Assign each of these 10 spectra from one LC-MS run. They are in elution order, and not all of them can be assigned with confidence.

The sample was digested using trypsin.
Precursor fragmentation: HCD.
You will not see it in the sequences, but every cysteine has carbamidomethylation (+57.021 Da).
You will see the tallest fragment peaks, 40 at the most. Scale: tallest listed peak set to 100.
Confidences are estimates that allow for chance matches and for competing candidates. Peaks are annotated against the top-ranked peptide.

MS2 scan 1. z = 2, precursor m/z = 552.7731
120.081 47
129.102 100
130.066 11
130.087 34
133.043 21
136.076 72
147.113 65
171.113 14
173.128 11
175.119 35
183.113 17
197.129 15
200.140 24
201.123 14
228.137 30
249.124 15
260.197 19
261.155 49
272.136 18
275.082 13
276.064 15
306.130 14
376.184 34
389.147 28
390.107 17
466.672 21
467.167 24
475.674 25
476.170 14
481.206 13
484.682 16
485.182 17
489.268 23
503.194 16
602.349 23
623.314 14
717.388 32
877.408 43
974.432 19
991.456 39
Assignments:
147.11 → y1+ +K
261.16 → y2+ +N
376.18 → y3+ +D
489.27 → y4+ +I
602.35 → y5+ +L
717.39 → y6+ +D
877.41 → y7+ +C
991.46 → y8+ +N
228.14 → b2+ +IN
503.19 → b4+ +CD
129.10 → y1-H2O+
130.09 → y1-NH3+
974.43 → y8-NH3+
485.18 → b4-H2O+
200.14 → a2+
275.08 → internal-NC
276.06 → internal-CD
390.11 → internal-NCD
133.04 → C(cam) immonium
Peptide: INCDLIDNK (0.99)
Modifications: only the fixed ones; Elemental formula: C45H77N13O17S; Explained intensity: 57%; Bond coverage: 8 of 8; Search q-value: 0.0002

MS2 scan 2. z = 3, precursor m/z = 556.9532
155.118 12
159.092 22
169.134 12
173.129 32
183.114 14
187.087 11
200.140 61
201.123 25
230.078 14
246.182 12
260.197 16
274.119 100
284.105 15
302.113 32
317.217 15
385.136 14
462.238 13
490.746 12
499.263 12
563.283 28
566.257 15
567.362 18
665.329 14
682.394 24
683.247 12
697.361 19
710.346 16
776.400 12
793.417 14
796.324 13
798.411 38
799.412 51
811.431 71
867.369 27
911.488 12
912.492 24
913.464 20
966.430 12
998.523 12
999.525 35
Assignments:
260.20 → y2+ +LK
776.40 → y6+
913.46 → y7+ +H
200.14 → a2+
Peptide: NINDVSIHELNCLK (0.60)

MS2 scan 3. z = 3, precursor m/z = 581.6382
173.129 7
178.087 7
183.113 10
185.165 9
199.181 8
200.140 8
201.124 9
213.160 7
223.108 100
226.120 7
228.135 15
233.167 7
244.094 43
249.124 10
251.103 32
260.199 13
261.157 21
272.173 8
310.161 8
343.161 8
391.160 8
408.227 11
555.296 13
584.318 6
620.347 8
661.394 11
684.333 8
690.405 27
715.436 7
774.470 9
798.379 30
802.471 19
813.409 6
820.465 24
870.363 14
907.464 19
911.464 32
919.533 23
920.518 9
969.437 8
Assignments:
260.20 → y2+ +IK
661.39 → y6+
774.47 → y7+ +L
870.36 → b7+
969.44 → b8+ +V
813.41 → y14-H2O++
Peptide: VPEHYDEVLNSLSIK (0.90)
Modifications: none; Elemental formula: C78H123N19O26; Explained intensity: 10%; Bond coverage: 4 of 14; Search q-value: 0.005

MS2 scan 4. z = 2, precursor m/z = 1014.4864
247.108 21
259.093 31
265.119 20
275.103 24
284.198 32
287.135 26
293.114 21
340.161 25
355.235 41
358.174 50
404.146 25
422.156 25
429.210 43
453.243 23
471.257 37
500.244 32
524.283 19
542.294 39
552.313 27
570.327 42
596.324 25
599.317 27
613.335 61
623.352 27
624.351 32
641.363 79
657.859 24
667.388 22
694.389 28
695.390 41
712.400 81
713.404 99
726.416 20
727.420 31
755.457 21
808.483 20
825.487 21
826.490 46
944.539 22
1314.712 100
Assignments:
944.54 → y8+
1314.71 → y11+ +PCI
657.86 → y11++
293.11 → b2+ +EY
422.16 → b3+ +E
275.10 → b2-H2O+
404.15 → b3-H2O+
265.12 → a2+
Peptide: EYEEYPCINTQELIVK (0.90)
Modifications: only the fixed ones; Elemental formula: C90H138N20O31S; Explained intensity: 18%; Bond coverage: 4 of 15; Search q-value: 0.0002

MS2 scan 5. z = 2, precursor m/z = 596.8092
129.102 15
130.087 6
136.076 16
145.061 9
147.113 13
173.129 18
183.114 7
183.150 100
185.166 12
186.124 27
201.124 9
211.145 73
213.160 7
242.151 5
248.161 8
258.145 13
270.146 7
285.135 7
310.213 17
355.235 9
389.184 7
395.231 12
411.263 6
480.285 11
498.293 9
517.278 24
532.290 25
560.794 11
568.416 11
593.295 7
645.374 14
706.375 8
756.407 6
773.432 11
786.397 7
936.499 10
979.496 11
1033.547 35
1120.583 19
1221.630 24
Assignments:
147.11 → y1+ +K
593.30 → y5+
706.38 → y6+ +I
979.50 → y8+ +CI
129.10 → y1-H2O+
130.09 → y1-NH3+
186.12 → a2+
Peptide: NVCIISLMDK (0.90)
Modifications: only the fixed ones; Elemental formula: C50H89N13O16S2; Explained intensity: 14%; Bond coverage: 4 of 9; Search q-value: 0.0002
Likely also present: SGIPIVTSPYQIHFTK/3 at m/z 596.66, with b2+ 145.06, y2+ 248.16, b3+ 258.15, y3+ 395.23, y4+ 532.29, y5+ 645.37, y6+ 773.43, y7+ 936.50, y8+ 1033.55, y9+ 1120.58, y10+ 1221.63

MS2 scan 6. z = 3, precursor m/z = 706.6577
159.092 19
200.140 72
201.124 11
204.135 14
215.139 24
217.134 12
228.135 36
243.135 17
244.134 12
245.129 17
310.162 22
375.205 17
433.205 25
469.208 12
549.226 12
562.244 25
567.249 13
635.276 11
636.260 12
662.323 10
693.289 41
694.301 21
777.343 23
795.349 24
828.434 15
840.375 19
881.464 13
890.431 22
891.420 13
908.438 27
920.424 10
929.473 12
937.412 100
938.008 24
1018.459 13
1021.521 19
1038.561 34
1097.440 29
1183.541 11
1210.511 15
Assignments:
433.21 → y4+
562.24 → y5+ +E
693.29 → y6+ +M
937.41 → y8+ +PF
469.21 → y8++
1097.44 → y9+ +C
549.23 → y9++
1210.51 → y10+ +L
694.30 → b6+
795.35 → b7+ +T
908.44 → b8+ +I
1021.52 → b9+ +L
777.34 → b7-H2O+
890.43 → b8-H2O+
891.42 → b8-NH3+
215.14 → internal-TI
217.13 → internal-PF-CO
245.13 → internal-PF
Peptide: DKESSFTILCPFMEGNDK (0.90)
Modifications: only the fixed ones; Elemental formula: C91H140N22O32S2; Explained intensity: 53%; Bond coverage: 8 of 17; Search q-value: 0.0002

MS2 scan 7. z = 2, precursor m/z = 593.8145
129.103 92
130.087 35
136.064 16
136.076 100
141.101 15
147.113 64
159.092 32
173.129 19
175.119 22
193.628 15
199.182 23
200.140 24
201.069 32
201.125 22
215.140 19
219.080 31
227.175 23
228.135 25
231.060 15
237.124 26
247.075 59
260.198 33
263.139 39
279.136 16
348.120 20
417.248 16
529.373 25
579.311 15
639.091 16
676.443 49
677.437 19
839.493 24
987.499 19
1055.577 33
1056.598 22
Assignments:
147.11 → y1+ +K
260.20 → y2+ +L
529.37 → y5+ +GVI
676.44 → y6+ +F
839.49 → y7+ +Y
1055.58 → y9+ +DT
247.08 → b2+ +MD
348.12 → b3+ +T
129.10 → y1-H2O+
130.09 → y1-NH3+
219.08 → a2+
199.18 → internal-IL-CO
227.18 → internal-IL
417.25 → internal-FGVI
136.08 → Y immonium
Peptide: MDTYFGVILK (0.99)
Modifications: none; Elemental formula: C56H87N11O15S; Explained intensity: 59%; Bond coverage: 7 of 9; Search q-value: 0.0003

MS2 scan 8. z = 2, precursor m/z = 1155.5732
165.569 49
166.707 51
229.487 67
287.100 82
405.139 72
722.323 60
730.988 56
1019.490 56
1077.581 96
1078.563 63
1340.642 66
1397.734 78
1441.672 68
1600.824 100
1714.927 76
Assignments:
1077.58 → y11+
1600.82 → y16+
287.10 → b3+ +DGN
Peptide: DGNFYLGFGYVGSDSLLLSTGK (0.60)

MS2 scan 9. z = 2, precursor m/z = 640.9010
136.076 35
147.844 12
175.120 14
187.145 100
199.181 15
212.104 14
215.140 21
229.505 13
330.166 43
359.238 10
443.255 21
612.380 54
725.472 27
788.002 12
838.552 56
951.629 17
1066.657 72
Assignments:
175.12 → y1+ +R
612.38 → y5+
725.47 → y6+ +L
838.55 → y7+ +L
951.63 → y8+ +I
1066.66 → y9+ +D
215.14 → b2+ +TI
330.17 → b3+ +D
443.26 → b4+ +I
187.15 → a2+
212.10 → internal-PN
Peptide: TIDILLPNILR (0.99)
Modifications: none; Elemental formula: C59H105N15O16; Explained intensity: 82%; Bond coverage: 6 of 10; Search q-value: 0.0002

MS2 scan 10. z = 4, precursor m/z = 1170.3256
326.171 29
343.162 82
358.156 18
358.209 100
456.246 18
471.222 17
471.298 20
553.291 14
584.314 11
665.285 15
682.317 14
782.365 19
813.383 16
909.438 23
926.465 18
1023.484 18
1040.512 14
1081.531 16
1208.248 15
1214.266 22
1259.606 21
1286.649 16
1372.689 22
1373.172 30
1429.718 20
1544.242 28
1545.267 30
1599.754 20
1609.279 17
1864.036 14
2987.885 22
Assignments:
358.21 → y3+ +PNK
471.30 → y4+ +I
1286.65 → y11+
1372.69 → y23++
343.16 → b3+ +NDI
456.25 → b4+ +I
813.38 → b7+ +NEN
926.47 → b8+ +I
1040.51 → b9+ +N
682.32 → b6-NH3+
909.44 → b8-NH3+
1023.48 → b9-NH3+
326.17 → internal-PLD
471.22 → internal-INEN
Peptide: NDIINENINPLDVQNDININEIIEEMKEDSHSYNNIIPNK (0.60)